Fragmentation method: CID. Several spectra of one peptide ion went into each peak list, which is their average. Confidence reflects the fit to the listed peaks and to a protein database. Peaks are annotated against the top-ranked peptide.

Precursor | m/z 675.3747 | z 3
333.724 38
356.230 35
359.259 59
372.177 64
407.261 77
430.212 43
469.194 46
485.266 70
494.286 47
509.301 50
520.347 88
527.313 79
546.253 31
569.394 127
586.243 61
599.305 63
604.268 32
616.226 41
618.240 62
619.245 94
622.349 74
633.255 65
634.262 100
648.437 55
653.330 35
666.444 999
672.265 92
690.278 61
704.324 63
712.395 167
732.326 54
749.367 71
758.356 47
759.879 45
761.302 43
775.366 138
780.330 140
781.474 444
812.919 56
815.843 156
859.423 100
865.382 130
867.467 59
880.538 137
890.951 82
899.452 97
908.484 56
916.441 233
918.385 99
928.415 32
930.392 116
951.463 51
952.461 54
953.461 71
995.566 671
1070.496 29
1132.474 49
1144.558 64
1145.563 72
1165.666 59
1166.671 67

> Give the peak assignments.
359.259 y3 +LVK
569.394 y5 +PI
666.444 y6 +P
333.724 y6^2
781.474 y7 +D
880.538 y8 +V
995.566 y9 +D
1165.666 y11 +GI
899.452 y18^2
527.313 b6
712.395 b8 +AN
859.423 b9 +M[Oxidation]
916.441 b10 +G
1144.558 b12 +ID
867.467 y18-CH4SO^2
890.951 y18-NH3^2
509.301 b6-H2O
520.347 int PPILV
1145.563 b12+i
1166.671 y11+i

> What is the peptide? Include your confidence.
IIAGTAANM[Oxidation]GIDVDPPILVK [99%]

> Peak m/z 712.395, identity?
Peak at m/z 712.395, assigned b8: the first 8 residues (IIAGTAAN), charge 1+.